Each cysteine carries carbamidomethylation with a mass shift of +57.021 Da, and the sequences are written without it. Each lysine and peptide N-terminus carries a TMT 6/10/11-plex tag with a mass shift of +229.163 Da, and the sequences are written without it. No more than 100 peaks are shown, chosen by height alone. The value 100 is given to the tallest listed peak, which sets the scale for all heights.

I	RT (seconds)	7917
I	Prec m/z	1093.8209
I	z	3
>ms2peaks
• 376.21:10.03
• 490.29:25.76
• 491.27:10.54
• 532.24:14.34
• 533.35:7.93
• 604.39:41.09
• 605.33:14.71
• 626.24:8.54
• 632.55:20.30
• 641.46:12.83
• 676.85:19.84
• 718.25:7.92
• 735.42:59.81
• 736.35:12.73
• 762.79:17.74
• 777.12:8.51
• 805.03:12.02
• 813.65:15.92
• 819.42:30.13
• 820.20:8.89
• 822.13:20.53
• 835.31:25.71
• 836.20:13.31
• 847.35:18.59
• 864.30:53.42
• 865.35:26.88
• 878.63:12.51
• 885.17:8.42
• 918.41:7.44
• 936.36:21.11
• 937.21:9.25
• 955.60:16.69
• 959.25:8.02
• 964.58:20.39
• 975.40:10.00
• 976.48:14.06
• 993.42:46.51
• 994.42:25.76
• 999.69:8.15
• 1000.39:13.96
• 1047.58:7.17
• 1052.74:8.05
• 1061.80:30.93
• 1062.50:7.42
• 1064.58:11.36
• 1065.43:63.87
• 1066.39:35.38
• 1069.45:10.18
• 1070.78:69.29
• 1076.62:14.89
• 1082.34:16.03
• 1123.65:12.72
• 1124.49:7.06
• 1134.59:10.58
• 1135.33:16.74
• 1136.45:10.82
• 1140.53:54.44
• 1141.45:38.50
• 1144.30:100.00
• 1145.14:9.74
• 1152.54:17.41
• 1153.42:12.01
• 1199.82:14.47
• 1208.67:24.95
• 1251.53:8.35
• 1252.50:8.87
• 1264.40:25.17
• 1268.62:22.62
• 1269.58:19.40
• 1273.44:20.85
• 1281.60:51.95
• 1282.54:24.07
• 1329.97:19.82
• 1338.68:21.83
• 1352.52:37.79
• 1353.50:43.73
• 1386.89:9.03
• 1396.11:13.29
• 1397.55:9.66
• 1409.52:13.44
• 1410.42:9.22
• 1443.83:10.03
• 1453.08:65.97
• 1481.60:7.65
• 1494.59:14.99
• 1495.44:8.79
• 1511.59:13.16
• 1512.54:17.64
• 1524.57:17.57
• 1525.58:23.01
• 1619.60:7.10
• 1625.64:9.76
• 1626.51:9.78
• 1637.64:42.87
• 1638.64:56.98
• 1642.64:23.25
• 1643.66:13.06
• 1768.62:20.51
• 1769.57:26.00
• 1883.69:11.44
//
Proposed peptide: ACASSETESEAGDIMDQQFEEMNNK [firm]
Elemental formula: C127[13C]8H213N33[15N]2O53S3 | Theoretical neutral mass: 3278.4419 Da | Bonds covered: 20 of 24 | Protein match: Tetratricopeptide repeat protein 28 (TTC28, Q96AY4) | Location: 1312-1336 | Species: Homo sapiens | Measured neutral mass: 3278.441 Da
Labelled peaks: y1 376.21, y2 490.29, y3 604.39, y4 735.42, y5 864.30, y6 993.42, y7 1140.53, y8 1268.62, y10 1511.59, y11 1642.64, y12++ 878.63, y14++ 964.58, y15++ 1000.39, y16++ 1064.58, b3 532.24, b6 835.31, b7 936.36, b8 1065.43, b9 1152.54, b10 1281.60, b11 1352.52, b12 1409.52, b13 1524.57, b13++ 762.79, b14 1637.64, b14++ 819.42, b15 1768.62, b15++ 885.17, b16 1883.69, b18++ 1070.78, b19++ 1144.30, b20++ 1208.67, b21++ 1273.44, b22++ 1338.68, b24++ 1453.08, y4-NH3 718.25, y5-NH3 847.35, y6-H2O 975.40, y8-NH3 1251.53, y10-NH3 1494.59, y11-NH3 1625.64, b7-H2O 918.41, b8-H2O 1047.58, b14-H2O 1619.60, y2 13C 491.27, y3 13C 605.33, y4 13C 736.35, b6 13C 836.20, y5 13C 865.35, b7 13C 937.21, y6 13C 994.42, b8 13C 1066.39, y7 13C 1141.45, b9 13C 1153.42, y8 13C 1269.58, b10 13C 1282.54, b12 13C 1410.42, y10-NH3 13C 1495.44, y11-NH3 13C 1626.51, y11 13C 1643.66, b15 13C 1769.57

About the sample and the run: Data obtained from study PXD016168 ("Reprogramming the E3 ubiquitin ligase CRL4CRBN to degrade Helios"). Material from Homo sapiens was analysed. Sample details: run type: fraction series; strain: Jurkat; material: cells; health: T-cell acute lymphoblastic leukemia cell line; time: 4 hours; tmt channels: vehicle (DMSO) x3, ALV1 1 µM, ALV2 1 µM; fraction: 2. The peptides result from digestion with trypsin. Fragment spectra were generated by CID and measured on Orbitrap Fusion Lumos. Fragment tolerance: 0.5 m/z.